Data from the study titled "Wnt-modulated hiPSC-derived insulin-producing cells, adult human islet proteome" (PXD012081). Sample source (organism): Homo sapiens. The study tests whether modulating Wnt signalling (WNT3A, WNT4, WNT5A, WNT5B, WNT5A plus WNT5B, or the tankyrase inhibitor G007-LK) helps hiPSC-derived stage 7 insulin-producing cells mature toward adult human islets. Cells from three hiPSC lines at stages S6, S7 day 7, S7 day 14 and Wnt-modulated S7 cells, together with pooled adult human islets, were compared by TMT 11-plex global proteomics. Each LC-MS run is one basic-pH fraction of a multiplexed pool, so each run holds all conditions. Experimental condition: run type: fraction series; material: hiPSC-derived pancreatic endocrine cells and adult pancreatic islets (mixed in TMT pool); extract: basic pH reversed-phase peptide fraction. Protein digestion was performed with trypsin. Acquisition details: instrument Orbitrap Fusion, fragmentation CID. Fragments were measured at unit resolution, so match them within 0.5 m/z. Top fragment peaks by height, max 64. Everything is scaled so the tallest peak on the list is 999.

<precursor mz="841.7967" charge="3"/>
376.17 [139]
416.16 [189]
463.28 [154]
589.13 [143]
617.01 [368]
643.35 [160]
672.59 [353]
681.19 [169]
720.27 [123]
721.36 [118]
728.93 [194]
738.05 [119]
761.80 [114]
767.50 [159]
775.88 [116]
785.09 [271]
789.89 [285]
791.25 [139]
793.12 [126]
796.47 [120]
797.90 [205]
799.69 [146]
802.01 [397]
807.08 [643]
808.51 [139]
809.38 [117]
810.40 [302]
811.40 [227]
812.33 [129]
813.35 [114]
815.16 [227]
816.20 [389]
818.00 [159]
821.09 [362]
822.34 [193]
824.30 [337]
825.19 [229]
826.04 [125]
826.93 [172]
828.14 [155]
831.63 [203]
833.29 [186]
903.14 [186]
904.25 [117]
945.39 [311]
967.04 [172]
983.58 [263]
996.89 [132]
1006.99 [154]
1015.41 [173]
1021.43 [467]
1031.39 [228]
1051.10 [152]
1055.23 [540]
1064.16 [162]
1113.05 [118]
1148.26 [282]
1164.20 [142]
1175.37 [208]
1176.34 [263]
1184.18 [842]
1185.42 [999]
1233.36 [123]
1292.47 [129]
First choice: [TMT6plex]-ADVQMEFIQGPK[TMT6plex]EESK[TMT6plex]
Match confidence: 0.99
Modified residues: a TMT 6/10/11-plex tag on the N-terminus, a TMT 6/10/11-plex tag on K12 and a TMT 6/10/11-plex tag on K16 | Precursor error: +0.9 ppm | Matched intensity: 9% | Cleavages seen: 6 of 15 | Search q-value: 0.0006 | Organism: Homo sapiens | Observed mass: 2522.368 Da | Residues whose order the peaks leave open: A1-D2, V3-Q4, M5-I8, G10-E14
Peak identities: 376.17 (y1), 463.28 (y2), 617.01 (y7 2+), 681.19 (y8 2+), 416.16 (b2), 643.35 (b4), 1031.39 (b14 2+)